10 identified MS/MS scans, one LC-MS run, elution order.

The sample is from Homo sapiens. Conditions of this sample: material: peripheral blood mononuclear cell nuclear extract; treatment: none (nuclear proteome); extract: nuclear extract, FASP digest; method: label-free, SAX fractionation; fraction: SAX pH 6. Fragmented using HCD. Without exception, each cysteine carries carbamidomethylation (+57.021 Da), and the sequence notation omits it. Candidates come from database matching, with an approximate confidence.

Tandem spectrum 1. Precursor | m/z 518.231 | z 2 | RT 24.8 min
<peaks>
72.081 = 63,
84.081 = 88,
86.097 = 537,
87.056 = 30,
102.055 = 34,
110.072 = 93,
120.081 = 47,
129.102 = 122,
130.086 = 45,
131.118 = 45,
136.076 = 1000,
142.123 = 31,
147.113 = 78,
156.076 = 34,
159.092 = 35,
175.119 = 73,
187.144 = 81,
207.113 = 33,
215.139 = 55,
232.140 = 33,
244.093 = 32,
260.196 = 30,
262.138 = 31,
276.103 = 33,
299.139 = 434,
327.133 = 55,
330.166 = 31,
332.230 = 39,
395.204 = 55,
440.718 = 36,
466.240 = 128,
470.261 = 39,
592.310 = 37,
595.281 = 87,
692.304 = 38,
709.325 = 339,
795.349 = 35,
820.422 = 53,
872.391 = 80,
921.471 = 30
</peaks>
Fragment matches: y1 (175.119) | y2 (232.140) | y3 (395.204) | y4 (466.240) | y5 (595.281) | y6 (709.325) | y7 (872.391) | b2 (327.133) | y6-NH3 (692.304) | a2 (299.139) | int NE (244.093) | immonium N (87.056) | immonium E (102.055) | immonium Y (136.076)
Candidate peptides:
1. YYNEAYGR	0.99

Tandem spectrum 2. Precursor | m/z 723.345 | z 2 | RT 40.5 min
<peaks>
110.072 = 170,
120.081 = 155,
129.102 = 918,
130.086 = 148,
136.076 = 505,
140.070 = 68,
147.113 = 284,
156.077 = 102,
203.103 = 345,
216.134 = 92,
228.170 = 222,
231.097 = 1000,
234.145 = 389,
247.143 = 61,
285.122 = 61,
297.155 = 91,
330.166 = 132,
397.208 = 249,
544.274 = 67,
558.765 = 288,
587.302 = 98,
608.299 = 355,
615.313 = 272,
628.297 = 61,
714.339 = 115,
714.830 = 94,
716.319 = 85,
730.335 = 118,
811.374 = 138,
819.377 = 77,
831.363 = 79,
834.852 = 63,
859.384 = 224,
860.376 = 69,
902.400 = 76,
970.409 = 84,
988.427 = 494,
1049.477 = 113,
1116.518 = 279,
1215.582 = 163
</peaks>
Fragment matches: y1 (147.113) | y2 (234.145) | y3 (397.208) | y4 (544.274) | y5 (615.313) | y6 (730.335) | y7 (859.384) | y8 (988.427) | y9 (1116.518) | y9 2+ (558.765) | y10 (1215.582) | y10 2+ (608.299) | b2 (231.097) | b3 (330.166) | b5 (587.302) | b7 (831.363) | b8 (902.400) | b9 (1049.477) | y1-H2O (129.102) | y1-NH3 (130.086) | y2-H2O (216.134) | y8-H2O (970.409) | a2 (203.103) | p-H2O 2+ (714.339) | p-NH3 2+ (714.830) | int VK (228.170) | immonium F (120.081) | immonium Y (136.076)
Candidate peptides:
1. TEVKEEDAFYSK	0.99

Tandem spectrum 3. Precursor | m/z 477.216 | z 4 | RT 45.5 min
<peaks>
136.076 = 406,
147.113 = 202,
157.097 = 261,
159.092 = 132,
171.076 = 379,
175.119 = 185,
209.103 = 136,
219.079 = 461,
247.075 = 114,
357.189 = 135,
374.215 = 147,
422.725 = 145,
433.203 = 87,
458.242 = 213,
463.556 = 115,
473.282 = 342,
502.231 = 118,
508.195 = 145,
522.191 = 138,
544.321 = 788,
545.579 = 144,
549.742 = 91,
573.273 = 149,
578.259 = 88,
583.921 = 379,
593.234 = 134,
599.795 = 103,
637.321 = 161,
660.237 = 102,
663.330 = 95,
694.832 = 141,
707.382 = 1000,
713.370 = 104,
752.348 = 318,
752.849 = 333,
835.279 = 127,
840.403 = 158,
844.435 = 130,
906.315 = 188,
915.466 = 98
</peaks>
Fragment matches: y1 (175.119) | y3 (374.215) | y4 (473.282) | y5 (544.321) | y6 (707.382) | y7 (844.435) | y7 2+ (422.725) | y8 2+ (458.242) | y10 2+ (573.273) | y11 2+ (637.321) | y12 2+ (694.832) | y12 3+ (463.556) | y13 2+ (752.348) | y14 3+ (545.579) | y15 3+ (583.921) | b2 (157.097) | y3-NH3 (357.189) | int AH (209.103) | int DM-CO (219.079) | int DM (247.075) | immonium Y (136.076) | y13 2+ M+1 (752.849)
Candidate peptides:
1. GVDMDDKDDAHYAVQAR	0.99

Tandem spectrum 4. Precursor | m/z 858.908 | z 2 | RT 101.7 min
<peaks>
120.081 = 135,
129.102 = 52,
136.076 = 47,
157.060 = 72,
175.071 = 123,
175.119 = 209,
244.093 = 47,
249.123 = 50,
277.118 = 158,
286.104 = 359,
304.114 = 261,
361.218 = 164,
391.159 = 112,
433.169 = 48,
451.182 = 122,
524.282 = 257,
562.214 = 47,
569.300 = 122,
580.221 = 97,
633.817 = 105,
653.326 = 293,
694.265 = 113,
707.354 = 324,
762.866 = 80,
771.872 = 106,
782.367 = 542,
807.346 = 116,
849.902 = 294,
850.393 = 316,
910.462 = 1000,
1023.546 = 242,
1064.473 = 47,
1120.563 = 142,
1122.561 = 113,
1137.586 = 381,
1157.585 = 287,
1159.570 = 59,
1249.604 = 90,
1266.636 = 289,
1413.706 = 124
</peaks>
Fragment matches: y1 (175.119) | y3 (361.218) | y4 (524.282) | y5 (653.326) | y6 (782.367) | y7 (910.462) | y8 (1023.546) | y9 (1137.586) | y9 2+ (569.300) | y10 (1266.636) | y10 2+ (633.817) | y11 (1413.706) | y11 2+ (707.354) | y12 2+ (771.872) | b2 (175.071) | b3 (304.114) | b4 (451.182) | b5 (580.221) | b6 (694.265) | b7 (807.346) | b9 (1064.473) | y9-NH3 (1120.563) | y10-NH3 (1249.604) | y12-H2O 2+ (762.866) | b2-H2O (157.060) | b3-H2O (286.104) | b4-H2O (433.169) | b5-H2O (562.214) | p-H2O 2+ (849.902) | p-NH3 2+ (850.393) | int EN (244.093) | int EF-CO (249.123) | int EF (277.118) | int FEN (391.159) | immonium F (120.081) | immonium Y (136.076)
Candidate peptides:
1. SSEFENIKEEYSVR	0.99

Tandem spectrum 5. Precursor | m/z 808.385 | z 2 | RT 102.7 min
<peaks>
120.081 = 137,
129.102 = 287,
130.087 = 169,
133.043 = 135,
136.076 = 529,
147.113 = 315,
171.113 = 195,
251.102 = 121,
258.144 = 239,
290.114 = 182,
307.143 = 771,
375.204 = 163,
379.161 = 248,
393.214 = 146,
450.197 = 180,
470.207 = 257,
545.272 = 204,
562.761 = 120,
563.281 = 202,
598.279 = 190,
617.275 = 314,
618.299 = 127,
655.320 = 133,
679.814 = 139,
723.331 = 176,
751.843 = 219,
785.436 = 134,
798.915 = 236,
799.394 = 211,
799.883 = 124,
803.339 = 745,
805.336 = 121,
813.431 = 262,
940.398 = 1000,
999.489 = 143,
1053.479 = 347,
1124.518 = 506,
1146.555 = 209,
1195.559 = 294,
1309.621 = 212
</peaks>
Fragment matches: y1 (147.113) | y2 (307.143) | y3 (470.207) | y4 (617.275) | y6 (803.339) | y7 (940.398) | y8 (1053.479) | y9 (1124.518) | y9 2+ (562.761) | y10 (1195.559) | y10 2+ (598.279) | y11 2+ (679.814) | y12 2+ (723.331) | y13 2+ (751.843) | b2 (171.113) | b3 (258.144) | b6 (563.281) | b8 (813.431) | b10 (999.489) | b11 (1146.555) | b12 (1309.621) | b12 2+ (655.320) | y1-H2O (129.102) | y1-NH3 (130.087) | y2-NH3 (290.114) | b6-H2O (545.272) | a8 (785.436) | int SY (251.102) | int GSYA (379.161) | immonium F (120.081) | immonium C(cam) (133.043) | immonium Y (136.076)
Candidate peptides:
1. LGSYAALHGEFYCK	0.99

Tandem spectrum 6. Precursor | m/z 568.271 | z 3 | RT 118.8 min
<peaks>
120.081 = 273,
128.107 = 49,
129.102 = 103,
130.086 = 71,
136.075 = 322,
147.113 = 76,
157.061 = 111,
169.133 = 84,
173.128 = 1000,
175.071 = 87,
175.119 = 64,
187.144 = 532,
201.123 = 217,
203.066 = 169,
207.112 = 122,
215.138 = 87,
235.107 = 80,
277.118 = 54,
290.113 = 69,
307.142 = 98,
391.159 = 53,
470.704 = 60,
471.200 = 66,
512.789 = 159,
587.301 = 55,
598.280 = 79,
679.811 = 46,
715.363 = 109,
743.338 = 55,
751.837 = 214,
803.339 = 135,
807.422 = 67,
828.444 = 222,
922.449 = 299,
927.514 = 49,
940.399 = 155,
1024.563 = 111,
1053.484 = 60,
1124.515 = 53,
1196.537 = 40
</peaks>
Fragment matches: y1 (147.113) | y2 (307.142) | y6 (803.339) | y7 (940.399) | y7 2+ (470.704) | y8 (1053.484) | y9 (1124.515) | y10 2+ (598.280) | y11 2+ (679.811) | y13 2+ (751.837) | b2 (201.123) | y1-H2O (129.102) | y1-NH3 (130.086) | y2-NH3 (290.113) | a2 (173.128) | int YA-CO (207.112) | int YA (235.107) | int EF (277.118) | int HGEF (471.200) | immonium F (120.081) | immonium Y (136.075)
Candidate peptides:
1. SLGSYAALHGEFYCK	0.99

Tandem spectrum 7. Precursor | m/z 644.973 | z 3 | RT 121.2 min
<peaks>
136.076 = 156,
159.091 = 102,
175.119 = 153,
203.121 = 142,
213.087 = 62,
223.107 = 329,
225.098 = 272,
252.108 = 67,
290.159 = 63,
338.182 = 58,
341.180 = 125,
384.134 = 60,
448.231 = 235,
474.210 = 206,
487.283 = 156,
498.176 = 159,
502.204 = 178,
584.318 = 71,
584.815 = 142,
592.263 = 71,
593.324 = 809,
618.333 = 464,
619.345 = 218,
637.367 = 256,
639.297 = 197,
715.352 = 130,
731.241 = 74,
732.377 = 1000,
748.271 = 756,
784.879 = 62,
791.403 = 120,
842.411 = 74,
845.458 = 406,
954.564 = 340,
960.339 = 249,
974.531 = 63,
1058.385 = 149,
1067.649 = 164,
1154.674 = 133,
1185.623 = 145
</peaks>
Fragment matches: y1 (175.119) | y3 (448.231) | y5 (618.333) | y6 (732.377) | y7 (845.458) | y8 2+ (487.283) | y10 (1185.623) | y10 2+ (593.324) | y13 2+ (784.879) | b4 (502.204) | b6 (748.271) | b8 (960.339) | y6-NH3 (715.352) | y10-H2O 2+ (584.318) | y10-NH3 2+ (584.815) | b6-NH3 (731.241) | b10-H2O 2+ (592.263) | a2 (223.107) | a4 (474.210) | p-NH3 3+ (639.297) | int DP (213.087) | int NH (252.108) | int PDK (341.180) | int HMD (384.134) | int NHMD (498.176) | immonium Y (136.076) | immonium W (159.091)
Candidate peptides:
1. SYNHMDPDKLNGLWSR	0.99

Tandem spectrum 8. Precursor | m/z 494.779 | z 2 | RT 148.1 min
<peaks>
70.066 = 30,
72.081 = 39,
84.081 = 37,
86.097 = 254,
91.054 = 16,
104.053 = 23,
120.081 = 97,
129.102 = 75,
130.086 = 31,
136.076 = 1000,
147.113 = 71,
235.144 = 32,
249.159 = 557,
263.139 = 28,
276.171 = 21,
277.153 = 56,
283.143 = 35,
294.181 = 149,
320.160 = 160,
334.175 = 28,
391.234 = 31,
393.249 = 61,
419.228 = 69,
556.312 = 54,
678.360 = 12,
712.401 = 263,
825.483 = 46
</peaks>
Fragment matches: y1 (147.113) | y2 (294.181) | y3 (393.249) | y4 (556.312) | y6 (712.401) | y7 (825.483) | b2 (277.153) | b3 (334.175) | y1-H2O (129.102) | y1-NH3 (130.086) | y2-H2O (276.171) | a2 (249.159) | int VY-CO (235.144) | int VY (263.139) | int GVY (320.160) | int GVYV (419.228) | immonium V (72.081) | immonium K-NH3 (84.081) | immonium L/I (86.097) | immonium F (120.081) | immonium Y (136.076)
Candidate peptides:
1. YLGVYVFK	0.99

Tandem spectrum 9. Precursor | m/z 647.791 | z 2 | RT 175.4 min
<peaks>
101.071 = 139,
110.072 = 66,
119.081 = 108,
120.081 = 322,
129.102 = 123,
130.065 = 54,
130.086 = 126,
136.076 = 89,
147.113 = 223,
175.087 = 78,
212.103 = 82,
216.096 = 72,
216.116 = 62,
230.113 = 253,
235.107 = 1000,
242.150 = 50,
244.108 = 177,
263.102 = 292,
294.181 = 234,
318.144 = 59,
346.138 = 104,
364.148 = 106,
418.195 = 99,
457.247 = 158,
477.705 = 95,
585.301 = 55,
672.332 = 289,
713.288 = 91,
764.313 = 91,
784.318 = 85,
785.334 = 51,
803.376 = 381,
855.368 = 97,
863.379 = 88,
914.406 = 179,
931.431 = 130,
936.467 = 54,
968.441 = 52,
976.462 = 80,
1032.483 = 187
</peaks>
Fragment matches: y1 (147.113) | y2 (294.181) | y3 (457.247) | y4 (585.301) | y5 (672.332) | y6 (803.376) | y7 (931.431) | y8 (1032.483) | b2 (263.102) | b3 (364.148) | y1-H2O (129.102) | y1-NH3 (130.086) | y7-NH3 (914.406) | b3-H2O (346.138) | a2 (235.107) | int TQ-H2O (212.103) | int SQ (216.096) | int TQ (230.113) | immonium Q (101.071) | immonium F (120.081) | immonium Y (136.076)
Candidate peptides:
1. DFTQMSQYFK	0.99

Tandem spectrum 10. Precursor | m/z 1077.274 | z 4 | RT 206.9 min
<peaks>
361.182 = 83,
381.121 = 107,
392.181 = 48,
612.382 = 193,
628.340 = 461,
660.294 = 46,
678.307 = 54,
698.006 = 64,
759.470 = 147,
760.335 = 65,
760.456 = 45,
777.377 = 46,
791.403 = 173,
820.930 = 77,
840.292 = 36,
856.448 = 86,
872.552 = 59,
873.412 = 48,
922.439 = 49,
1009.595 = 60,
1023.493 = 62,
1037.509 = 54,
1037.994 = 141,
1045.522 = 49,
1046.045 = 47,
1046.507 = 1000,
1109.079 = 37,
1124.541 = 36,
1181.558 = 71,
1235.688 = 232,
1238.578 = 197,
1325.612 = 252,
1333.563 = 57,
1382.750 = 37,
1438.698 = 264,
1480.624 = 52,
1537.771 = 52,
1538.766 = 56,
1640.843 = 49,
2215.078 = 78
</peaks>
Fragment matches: y3 (361.182) | y6 (628.340) | y7 (791.403) | y8 (922.439) | y9 (1023.493) | y10 (1124.541) | y11 (1181.558) | y12 (1238.578) | y13 (1325.612) | y14 (1438.698) | y15 (1537.771) | y21 (2215.078) | b12 (1480.624) | b17 2+ (1046.507) | b17 3+ (698.006) | b17-H2O 2+ (1037.509) | b17-NH3 2+ (1037.994) | int DLY (392.181) | y15 M+1 (1538.766)
Candidate peptides:
1. HETTFNSIM(+15.99)KCDVDIRKDLYANTVLSGGTTMYPGIADR	0.90